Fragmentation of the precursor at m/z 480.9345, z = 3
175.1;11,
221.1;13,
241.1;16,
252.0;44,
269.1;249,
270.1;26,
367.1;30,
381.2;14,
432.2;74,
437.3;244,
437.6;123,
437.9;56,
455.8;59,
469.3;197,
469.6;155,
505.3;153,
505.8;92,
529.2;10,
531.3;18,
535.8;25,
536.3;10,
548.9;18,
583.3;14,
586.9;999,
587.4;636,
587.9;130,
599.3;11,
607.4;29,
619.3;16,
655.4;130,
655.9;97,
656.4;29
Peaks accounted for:
mz,ion
455.8,y8^2+
505.3,y9^2+
586.9,y10^2+
655.4,y11^2+
437.3,y11^3+
269.1,b2
432.2,b3
535.8,b9^2+
Sequence: MHYVVANRVPVR [firm]
Mods: none
Molecular formula: C64H105N21O15S
Calculated monoisotopic mass: 1439.7820 Da
Precursor mass error: -0.2 ppm
Explained intensity: 52%
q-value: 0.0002
Protein's organism: Acidithiobacillus caldus
Order taken from the database: V5-V9, P10-R12

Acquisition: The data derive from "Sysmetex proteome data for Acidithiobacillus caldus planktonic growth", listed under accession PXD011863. The biological source of the sample is Acidithiobacillus caldus. The sample: material: planktonic cells. Proteolysis was carried out with trypsin. Data acquired on LTQ Orbitrap Elite. Fragment m/z values are accurate only to about 0.5.